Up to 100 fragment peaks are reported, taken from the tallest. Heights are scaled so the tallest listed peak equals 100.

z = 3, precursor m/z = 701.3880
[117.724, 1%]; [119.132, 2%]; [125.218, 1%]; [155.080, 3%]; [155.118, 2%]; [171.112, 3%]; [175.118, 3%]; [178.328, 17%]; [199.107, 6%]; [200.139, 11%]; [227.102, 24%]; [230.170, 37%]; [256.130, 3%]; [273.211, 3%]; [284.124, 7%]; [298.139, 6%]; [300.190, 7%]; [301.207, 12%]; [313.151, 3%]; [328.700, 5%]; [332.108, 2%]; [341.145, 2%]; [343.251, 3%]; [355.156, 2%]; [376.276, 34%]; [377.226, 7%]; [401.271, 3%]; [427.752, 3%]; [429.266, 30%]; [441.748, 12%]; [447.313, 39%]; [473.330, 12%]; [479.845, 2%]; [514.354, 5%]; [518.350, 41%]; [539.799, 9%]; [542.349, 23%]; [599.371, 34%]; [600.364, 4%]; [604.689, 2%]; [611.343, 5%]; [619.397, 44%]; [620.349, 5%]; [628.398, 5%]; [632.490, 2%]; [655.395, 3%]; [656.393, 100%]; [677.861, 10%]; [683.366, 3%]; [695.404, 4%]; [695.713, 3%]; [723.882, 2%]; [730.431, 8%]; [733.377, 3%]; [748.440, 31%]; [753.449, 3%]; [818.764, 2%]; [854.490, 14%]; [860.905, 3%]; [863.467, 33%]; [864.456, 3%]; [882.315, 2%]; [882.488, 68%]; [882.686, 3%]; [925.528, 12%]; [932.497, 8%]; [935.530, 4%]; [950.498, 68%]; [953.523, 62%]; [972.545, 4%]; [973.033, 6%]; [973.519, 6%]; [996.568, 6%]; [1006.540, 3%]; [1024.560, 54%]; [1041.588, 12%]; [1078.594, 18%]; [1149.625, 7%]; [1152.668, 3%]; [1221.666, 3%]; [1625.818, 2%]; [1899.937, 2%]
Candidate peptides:
1. AQLGGPEAAK[TMT6plex]SDETAAK[TMT6plex]: very likely
Mods: a TMT 6/10/11-plex tag on K10 and a TMT 6/10/11-plex tag on K17 | Calculated mass: 2101.1421 Da | Precursor mass error: +0.0 ppm | Explained intensity: 36% | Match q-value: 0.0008 | Source protein: Heat shock protein beta-1 (HSPB1, P04792) | Stretches of unproven order: A1-K10
Marked peaks: 376.276 y1, 447.313 y2, 518.350 y3, 619.397 y4, 748.440 y5, 863.467 y6, 950.498 y7, 620.349 b11(2+), 677.861 b12(2+), 730.431 y5-18, 932.497 y7-18, 611.343 b11-18(2+), 733.377 b13-18(2+), 695.713 parent-17(3+), 284.124 int(GPE), 298.139 int(PEA), 332.108 int(SDE), 341.145 int(GGPE), 230.170 intact tag

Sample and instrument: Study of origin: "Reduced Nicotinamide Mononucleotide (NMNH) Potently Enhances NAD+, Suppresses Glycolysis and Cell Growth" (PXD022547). Sample source (organism): Homo sapiens. Sample details: material: cultured cells. Peptides were generated by digestion with trypsin. Instrument and fragmentation method: Orbitrap Fusion Lumos, HCD.